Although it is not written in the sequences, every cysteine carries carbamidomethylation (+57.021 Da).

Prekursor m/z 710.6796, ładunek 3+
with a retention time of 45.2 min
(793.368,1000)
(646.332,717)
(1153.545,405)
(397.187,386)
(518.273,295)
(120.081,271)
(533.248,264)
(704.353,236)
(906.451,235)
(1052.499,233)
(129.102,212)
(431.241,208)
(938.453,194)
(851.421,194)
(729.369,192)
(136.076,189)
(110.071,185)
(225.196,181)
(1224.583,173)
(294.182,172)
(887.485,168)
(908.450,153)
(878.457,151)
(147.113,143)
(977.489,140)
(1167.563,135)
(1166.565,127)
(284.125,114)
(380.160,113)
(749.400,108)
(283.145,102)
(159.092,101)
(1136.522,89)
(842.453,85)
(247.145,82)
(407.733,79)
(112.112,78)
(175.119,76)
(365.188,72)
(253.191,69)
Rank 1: NRFDLM[Oxidation]IATNSFWSHFK
Conf.: very strong
Mods: oxidation on M6
Calculated monoisotopic mass: 2129.0153 Da
Bonds covered: 13 of 16
Observed mass: 2129.017 Da
Order not shown by the fragments: N1-D4
Assignments:
110.071 → imm(H)
120.081 → imm(F)
129.102 → y1-H2O
147.113 → y1
159.092 → imm(W)
294.182 → y2
397.187 → b6²⁺
431.241 → y3
518.273 → y4
533.248 → b4
646.332 → b5
704.353 → y5
729.369 → b6-CH4SO
793.368 → b6
842.453 → b7-CH4SO
851.421 → y6
878.457 → a7
906.451 → b7
938.453 → y7
977.489 → b8
1052.499 → y8
1136.522 → y9-NH3
1153.545 → y9
1224.583 → y10

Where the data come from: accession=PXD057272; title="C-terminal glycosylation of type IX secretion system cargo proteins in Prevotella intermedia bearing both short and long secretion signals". The sample analysed here came from Prevotella intermedia ATCC 25611 = DSM 20706. Anaerobic culture 24 h; membrane, vesicle and culture fluid fractions; partial TFMS deglycosylation; SDS-PAGE into 12 gel segments, in-gel trypsin digestion; nanoLC-MS/MS on Orbitrap Fusion Lumos with FAIMS (-25/-45 V), HCD and targeted CID. The peptides result from digestion with trypsin. MS used: Orbitrap Fusion Lumos.